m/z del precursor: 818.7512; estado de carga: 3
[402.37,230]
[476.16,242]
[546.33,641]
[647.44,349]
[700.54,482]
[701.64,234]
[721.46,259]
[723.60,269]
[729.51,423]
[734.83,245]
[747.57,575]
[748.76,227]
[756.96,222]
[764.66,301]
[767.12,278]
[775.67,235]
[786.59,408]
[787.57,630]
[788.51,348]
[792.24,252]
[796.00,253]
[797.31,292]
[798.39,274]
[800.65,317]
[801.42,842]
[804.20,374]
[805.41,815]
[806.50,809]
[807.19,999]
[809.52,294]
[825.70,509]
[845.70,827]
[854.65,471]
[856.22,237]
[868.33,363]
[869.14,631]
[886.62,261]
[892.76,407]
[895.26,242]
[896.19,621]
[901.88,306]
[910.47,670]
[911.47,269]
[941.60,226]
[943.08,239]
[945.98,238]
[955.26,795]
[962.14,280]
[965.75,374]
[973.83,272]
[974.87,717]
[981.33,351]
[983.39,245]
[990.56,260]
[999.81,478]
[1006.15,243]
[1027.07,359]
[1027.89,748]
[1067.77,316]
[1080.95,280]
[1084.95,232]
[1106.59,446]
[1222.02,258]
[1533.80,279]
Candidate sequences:
* YLAQGTLYPDVIESVSATGSPSAK | fairly high, 90%
Modified residues: none; Molecular formula: C109H172N26O38; Calculated mass: 2453.2326 Da; Bonds covered: 9 of 23; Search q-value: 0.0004; Stretches of unproven order: Y1-Q4, G5-L7, P9-V15, P21-K24
Fragment annotation: 402.37 (y4) | 546.33 (y6) | 647.44 (y7) | 805.41 (y9) | 854.65 (y17^2+) | 476.16 (b4) | 747.57 (b7) | 910.47 (b8) | 825.70 (b15^2+) | 869.14 (b16^2+) | 955.26 (b18^2+) | 983.39 (b19^2+) | 1027.07 (b20^2+) | 886.62 (y10-18) | 723.60 (b13-18^2+) | 767.12 (b14-18^2+) | 945.98 (b18-18^2+) | 748.76 (b7 isotope) | 911.47 (b8 isotope)

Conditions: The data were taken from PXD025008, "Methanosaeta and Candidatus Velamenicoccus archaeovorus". Experimental condition: run type: fraction series; organism: Methanosaeta and Candidatus Velamenicoccus archaeovorus (enrichment culture); material: cells; medium: methanogenic medium with limonene as carbon source; fraction: gel slice 01. The enzyme used for digestion was trypsin. Recorded with CID fragmentation (instrument: LTQ Orbitrap Velos). Fragments were measured at unit resolution, so match them within 0.5 m/z.